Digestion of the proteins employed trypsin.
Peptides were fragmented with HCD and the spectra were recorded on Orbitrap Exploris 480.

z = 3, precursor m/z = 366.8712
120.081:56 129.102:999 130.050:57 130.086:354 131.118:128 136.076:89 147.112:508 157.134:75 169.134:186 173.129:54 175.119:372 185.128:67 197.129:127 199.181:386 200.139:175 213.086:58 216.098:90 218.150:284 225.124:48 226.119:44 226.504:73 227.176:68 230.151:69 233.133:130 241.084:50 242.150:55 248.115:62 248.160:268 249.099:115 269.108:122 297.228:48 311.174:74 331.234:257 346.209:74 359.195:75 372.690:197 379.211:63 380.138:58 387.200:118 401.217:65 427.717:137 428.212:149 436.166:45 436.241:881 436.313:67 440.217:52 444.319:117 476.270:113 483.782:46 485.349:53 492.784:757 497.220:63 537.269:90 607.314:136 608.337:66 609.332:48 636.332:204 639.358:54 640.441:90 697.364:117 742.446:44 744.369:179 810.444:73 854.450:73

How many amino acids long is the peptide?
It contains 9 residues.

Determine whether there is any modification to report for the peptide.
None to report.

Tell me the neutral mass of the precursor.
That works out to 1097.592 Da: (m/z − 1.00728) × 3.

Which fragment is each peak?
y1 (147.112) | y2 (248.160) | y4 (476.270) | y5 (607.314) | y6 (744.369) | y6^2+ (372.690) | b2 (227.176) | y1-H2O (129.102) | y1-NH3 (130.086) | y2-H2O (230.151) | y3-H2O (359.195) | y7-H2O^2+ (427.717) | a2 (199.181) | internal-LQH (379.211) | internal-HMVE (497.220)

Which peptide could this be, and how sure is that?
- ILQHMVETK (prob. 0.99)